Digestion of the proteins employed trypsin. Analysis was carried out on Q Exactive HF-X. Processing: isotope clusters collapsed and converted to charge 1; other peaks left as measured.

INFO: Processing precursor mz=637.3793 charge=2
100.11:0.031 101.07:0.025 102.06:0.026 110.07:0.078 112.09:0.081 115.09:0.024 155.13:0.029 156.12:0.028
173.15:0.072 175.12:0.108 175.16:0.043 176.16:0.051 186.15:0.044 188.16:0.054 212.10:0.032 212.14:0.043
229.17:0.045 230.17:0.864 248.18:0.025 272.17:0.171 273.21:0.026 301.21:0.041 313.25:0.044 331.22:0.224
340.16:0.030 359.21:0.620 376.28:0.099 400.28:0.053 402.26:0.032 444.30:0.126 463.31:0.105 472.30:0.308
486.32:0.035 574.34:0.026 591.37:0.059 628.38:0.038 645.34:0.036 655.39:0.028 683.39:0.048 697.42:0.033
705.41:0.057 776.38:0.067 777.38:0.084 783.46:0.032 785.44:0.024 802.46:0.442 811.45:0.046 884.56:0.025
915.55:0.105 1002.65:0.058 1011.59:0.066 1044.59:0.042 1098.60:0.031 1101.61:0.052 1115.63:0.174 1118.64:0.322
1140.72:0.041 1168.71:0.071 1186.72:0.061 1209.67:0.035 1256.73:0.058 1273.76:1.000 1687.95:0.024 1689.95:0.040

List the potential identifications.
- [TMT6plex]-ELPNQK[TMT6plex]S (99%)

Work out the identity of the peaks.
101.07 → immonium Q
102.06 → immonium E
230.17 → intact tag
331.22 → a1
340.16 → internal-PNQ
359.21 → b1
444.30 → a2
463.31 → y2
472.30 → b2
574.34 → y3-NH3
591.37 → y3
628.38 → precursor-H2O^2
683.39 → b4
697.42 → internal-PNQK[TMT6plex]
705.41 → y4
783.46 → a5
785.44 → y5-NH3
802.46 → y5
811.45 → b5
915.55 → y6
1140.72 → a6
1168.71 → b6
1273.76 → precursor